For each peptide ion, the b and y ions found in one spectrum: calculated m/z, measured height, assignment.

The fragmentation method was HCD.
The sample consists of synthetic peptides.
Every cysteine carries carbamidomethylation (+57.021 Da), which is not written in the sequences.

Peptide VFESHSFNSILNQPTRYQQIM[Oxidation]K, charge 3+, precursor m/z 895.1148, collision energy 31
147.113 54 y1
247.144 75 b2
294.148 100 y2
376.187 30 b3
407.232 22 y3
518.230 13 b9^2
535.291 13 y4
590.811 16 y9^2
600.278 38 b5
687.310 43 b6
711.862 12 y11^2
752.365 15 b13^2
768.404 10 y12^2
826.413 10 y6
834.378 15 b7
851.415 12 b15^2
868.462 57 y14^2
925.483 26 y15^2
929.466 16 b16^2
948.421 14 b8
999.017 38 y16^2
1035.453 31 b9
1042.533 78 y17^2
1075.027 34 b18^2
1083.562 11 y8
1111.063 20 y18^2
1139.056 52 b19^2
1148.537 27 b10
1154.579 21 y19^2
1180.614 38 y9
1195.598 25 b20^2
1219.100 17 y20^2
1261.621 12 b11
1375.664 20 b12

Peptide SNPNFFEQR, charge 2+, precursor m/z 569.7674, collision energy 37
175.119 32 y1
202.082 37 b2
290.148 1 y4^2
299.135 1 b3
303.178 62 y2
432.220 40 y3
469.230 17 y7^2
560.246 1 b5
579.289 68 y4
726.357 90 y5
840.400 98 y6
937.453 100 y7

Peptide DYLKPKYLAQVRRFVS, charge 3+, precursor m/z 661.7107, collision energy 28
106.050 1 y1
279.098 18 b2
392.182 6 b3
508.288 1 y4
520.277 1 b4
538.322 1 y9^2
619.854 2 y10^2
683.901 2 y11^2
732.428 100 y12^2
796.475 20 y13^2
853.017 10 y14^2

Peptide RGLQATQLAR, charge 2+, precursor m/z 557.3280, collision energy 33
175.119 100 y1
214.130 2 b2
246.156 6 y2
263.658 2 b5^2
314.182 7 b6^2
327.214 3 b3
359.240 4 y3
378.212 7 b7^2
434.754 5 b8^2
455.272 10 b4
470.272 3 b9^2
487.299 4 y4
526.310 17 b5
588.346 8 y5
627.357 17 b6
659.383 16 y6
755.416 53 b7
787.442 13 y7
868.500 31 b8
900.526 10 y8
939.537 55 b9
957.548 54 y9

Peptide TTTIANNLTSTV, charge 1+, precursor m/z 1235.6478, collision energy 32
203.103 12 b2
219.134 12 y2
304.150 37 b3
306.166 6 y3
407.214 11 y4
417.234 38 b4
488.271 37 b5
520.298 5 y5
602.314 26 b6
634.341 5 y6
716.357 71 b7
748.384 13 y7
819.421 5 y8
829.441 100 b8
930.489 11 b9
1017.521 4 b10

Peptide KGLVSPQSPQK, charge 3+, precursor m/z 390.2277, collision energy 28
147.113 13 y1
186.124 2 b2
186.616 7 y3^2
199.642 1 b4^2
230.132 5 y4^2
243.158 3 b5^2
275.171 9 y2
291.684 3 b6^2
299.208 14 b3
342.687 57 y6^2
355.713 2 b7^2
372.224 70 y3
398.276 88 b4
399.229 2 b8^2
459.256 100 y4
485.308 97 b5
511.785 1 b10^2
582.361 14 b6
587.315 22 y5
684.367 38 y6
710.420 14 b7
771.400 3 y7
797.452 3 b8

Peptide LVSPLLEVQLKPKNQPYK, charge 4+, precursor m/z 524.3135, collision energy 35
147.113 100 y1
213.160 86 b2
300.192 18 b3
407.229 31 y3
437.743 20 y7^2
599.021 95 y15^3
622.362 30 y10^2
628.031 14 y16^3
649.330 13 y5
671.896 47 y11^2
736.417 78 y12^2
792.959 83 y13^2
849.501 43 y14^2
874.478 74 y7
898.027 18 y15^2
1002.573 18 y8

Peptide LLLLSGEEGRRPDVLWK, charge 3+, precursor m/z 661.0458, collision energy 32
147.113 11 y1
227.175 56 b2
333.192 7 y2
340.259 13 b3
446.276 2 y3
453.344 1 b4
545.345 7 y4
563.828 4 y9^2
612.857 1 b11^2
628.349 4 y10^2
661.383 51 b12^2
692.870 1 y11^2
718.896 9 b13^2
721.381 8 y12^2
764.897 38 y13^2
768.431 5 b14^2
821.439 52 y14^2
824.973 9 b15^2
877.981 100 y15^2
913.525 1 y7
918.012 6 b16^2
934.523 24 y16^2

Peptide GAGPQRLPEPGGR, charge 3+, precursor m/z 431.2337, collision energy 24
129.066 16 b2
175.119 4 y1
186.087 9 b3
193.611 32 y4^2
283.140 1 b4
284.154 2 b6^2
289.162 4 y3
306.659 15 y6^2
340.696 17 b7^2
386.215 89 y4
389.222 23 b8^2
441.251 15 y8^2
453.743 27 b9^2
502.270 2 b10^2
505.281 15 y9^2
515.257 9 y5
553.807 38 y10^2
567.300 4 b6
582.318 100 y11^2
612.310 28 y6
680.384 10 b7
906.479 7 b9

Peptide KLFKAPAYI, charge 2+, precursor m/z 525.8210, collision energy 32
132.102 80 y1
242.186 16 b2
295.165 100 y2
378.742 19 b7^2
389.255 16 b3
460.274 58 b8^2
463.255 82 y4
534.292 32 y5
588.387 32 b5
662.387 20 y6
756.477 66 b7
809.456 78 y7
919.540 70 b8
922.540 27 y8

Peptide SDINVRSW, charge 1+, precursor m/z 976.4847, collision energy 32
203.066 2 b2
292.129 3 y2
316.150 7 b3
430.193 19 b4
448.230 4 y3
529.262 8 b5
547.299 5 y4
661.342 2 y5
685.363 18 b6
772.395 5 b7
774.426 100 y6